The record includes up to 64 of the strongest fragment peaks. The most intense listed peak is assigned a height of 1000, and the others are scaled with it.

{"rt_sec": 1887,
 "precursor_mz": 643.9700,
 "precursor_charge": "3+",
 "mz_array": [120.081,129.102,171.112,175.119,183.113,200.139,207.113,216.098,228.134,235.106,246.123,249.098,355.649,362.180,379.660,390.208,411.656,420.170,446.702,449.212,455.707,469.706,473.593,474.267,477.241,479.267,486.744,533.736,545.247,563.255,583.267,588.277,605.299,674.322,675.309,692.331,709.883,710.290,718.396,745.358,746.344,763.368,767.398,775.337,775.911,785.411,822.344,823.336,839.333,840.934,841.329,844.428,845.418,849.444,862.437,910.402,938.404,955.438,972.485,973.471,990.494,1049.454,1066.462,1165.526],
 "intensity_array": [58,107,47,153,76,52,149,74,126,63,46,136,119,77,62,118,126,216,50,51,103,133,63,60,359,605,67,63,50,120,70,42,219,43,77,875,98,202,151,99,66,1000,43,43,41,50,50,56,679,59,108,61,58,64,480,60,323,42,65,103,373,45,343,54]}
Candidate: Q[Deamidated]HLSNMEVQVASQSSQR
Conf.: 0.50
Lower-ranked matches: QHLSN[Deamidated]MEVQVASQSSQR [0.30]; QHLSNMEVQVASQSSQR with an M+1 precursor [0.10]
From protein: Nucleoprotein TPR (TPR, P12270)
Position in protein: 906-922
Protein's organism: Homo sapiens
Fragment ions (best match):
- 171.112: VA internal
- 175.119: y1
- 200.139: VQ-CO internal
- 216.098: SQ internal
- 228.134: VQ internal
- 249.098: b2-H2O
- 362.180: b3-H2O
- 390.208: y3
- 449.212: b4-H2O
- 477.241: y4
- 486.744: y9-H2O(2+)
- 563.255: b5-H2O
- 588.277: y5-NH3
- 605.299: y5
- 674.322: y6-H2O
- 675.309: y6-NH3
- 692.331: y6
- 745.358: y7-H2O
- 746.344: y7-NH3
- 763.368: y7
- 823.336: b7-H2O
- 844.428: y8-H2O
- 862.437: y8
- 972.485: y9-H2O
- 973.471: y9-NH3
- 990.494: y9

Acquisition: The sample was prepared from Homo sapiens. Proteolytic enzyme: trypsin. Peptide fragmentation: HCD.